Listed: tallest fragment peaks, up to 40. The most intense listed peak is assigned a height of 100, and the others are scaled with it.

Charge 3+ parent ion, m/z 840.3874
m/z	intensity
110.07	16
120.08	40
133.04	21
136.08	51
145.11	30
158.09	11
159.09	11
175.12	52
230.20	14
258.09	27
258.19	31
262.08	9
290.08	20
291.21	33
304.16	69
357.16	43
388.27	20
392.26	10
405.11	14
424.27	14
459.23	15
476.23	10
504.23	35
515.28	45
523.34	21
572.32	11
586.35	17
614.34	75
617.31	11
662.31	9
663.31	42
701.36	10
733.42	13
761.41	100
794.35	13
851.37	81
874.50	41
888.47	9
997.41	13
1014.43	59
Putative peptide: (itraq4)-LPC(cam)VFIC(cam)EN(deam)NLYGMGTSNER [favoured, 65%]; alternatively (itraq4)-LPC(cam)VFIC(cam)ENN(deam)LYGMGTSNER [outside chance, 30%]
The peaks do not settle the modification site.
Protein match: Pyruvate dehydrogenase E1 component subunit alpha, testis-specific form, mitochondrial (Pdha2, P35487)
Position in protein: 217-236
Organism: Mus musculus
Peak identities, taking the likeliest candidate: y1 at 175.12, y2 at 304.16, y6 at 663.31, y7 at 794.35, y8 at 851.37, y9 at 1014.43, b1 at 258.19, b3 at 515.28, b4 at 614.34, b5 at 761.41, b6 at 874.50, y1-NH3 at 158.09, a1 at 230.20, a4 at 586.35, a5 at 733.42, internal PC(cam) at 258.09, internal C(cam)E-CO at 262.08, internal C(cam)E at 290.08, internal PC(cam)V at 357.16, internal C(cam)EN(deam) at 405.11, internal PC(cam)VF at 504.23, internal PC(cam)VFI at 617.31, immonium F at 120.08, immonium C(cam) at 133.04, immonium Y at 136.08, whole tag at 145.11

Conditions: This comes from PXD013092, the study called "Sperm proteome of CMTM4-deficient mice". The biological source of the sample is Mus musculus. Experimental condition: material: sperm; itraq mix: Cmtm4 knockout and wild type. The protein sample was treated with trypsin for digestion. Instrument for these spectra: Q Exactive.